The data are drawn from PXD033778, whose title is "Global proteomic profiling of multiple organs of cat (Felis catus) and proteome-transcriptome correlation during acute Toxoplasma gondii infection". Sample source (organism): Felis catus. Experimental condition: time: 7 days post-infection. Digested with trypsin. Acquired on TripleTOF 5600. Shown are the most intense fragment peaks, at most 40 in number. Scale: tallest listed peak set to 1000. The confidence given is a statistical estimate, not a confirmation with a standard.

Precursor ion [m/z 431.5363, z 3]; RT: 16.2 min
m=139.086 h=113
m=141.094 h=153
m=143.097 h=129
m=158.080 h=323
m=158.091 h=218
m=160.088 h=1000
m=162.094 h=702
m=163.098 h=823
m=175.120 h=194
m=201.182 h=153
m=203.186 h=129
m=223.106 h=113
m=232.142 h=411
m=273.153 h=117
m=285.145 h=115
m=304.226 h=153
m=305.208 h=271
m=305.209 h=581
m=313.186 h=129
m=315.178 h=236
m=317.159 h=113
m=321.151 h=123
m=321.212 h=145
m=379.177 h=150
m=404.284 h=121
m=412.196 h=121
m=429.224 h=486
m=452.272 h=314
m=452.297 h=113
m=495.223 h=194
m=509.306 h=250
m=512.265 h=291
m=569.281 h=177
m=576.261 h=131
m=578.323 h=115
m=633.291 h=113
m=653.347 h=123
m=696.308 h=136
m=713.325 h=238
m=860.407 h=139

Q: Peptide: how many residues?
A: Residue count: 9.

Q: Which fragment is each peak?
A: y1 +R = 175.120 | y2 +G = 232.142 | y3 +M(+15.99) = 379.177 | b2 +(+304.21)-FG = 509.306 | y1-NH3 = 158.091 | y3-CH4SO = 315.178 | y4-CH4SO = 429.224 | y5-CH4SO = 576.261 | b3-H2O = 578.323

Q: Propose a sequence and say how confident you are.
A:
1. (+304.21)-FGSGM(+15.99)NM(+15.99)GR [0.99]

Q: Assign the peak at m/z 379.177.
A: m/z 379.177 is labelled y3, which refers to the last 3 residues (MGR), charge 1+.